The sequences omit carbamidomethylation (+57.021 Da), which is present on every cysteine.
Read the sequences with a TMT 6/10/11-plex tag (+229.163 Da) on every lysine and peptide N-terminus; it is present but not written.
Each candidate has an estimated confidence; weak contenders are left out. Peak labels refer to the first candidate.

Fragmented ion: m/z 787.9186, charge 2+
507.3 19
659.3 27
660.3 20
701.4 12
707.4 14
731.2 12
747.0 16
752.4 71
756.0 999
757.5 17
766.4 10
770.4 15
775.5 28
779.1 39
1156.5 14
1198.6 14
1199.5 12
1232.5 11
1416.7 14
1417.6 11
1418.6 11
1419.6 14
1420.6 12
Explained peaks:
779.1 precursor-H2O++
Best match: M[Oxidation]FSQETVMK
Est. probability: 90%
Modified residues: oxidation on M1
Formula: C63[13C]8H117N13[15N]2O20S2
Precursor mass error: -1.5 ppm
Share of listed intensity explained: 3%
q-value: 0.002
Source protein: Adipocyte plasma membrane-associated protein (Apmap, Q9D7N9)
Protein positions: 347-355
Taxon: Mus musculus
Precursor neutral mass: 1573.823 Da

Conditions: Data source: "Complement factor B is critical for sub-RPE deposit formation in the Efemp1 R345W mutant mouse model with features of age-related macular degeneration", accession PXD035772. The specimen is from Mus musculus. The protease used was trypsin. Acquired on Orbitrap Fusion Lumos with CID. Low-resolution MS/MS; allow 0.5 m/z on fragment masses.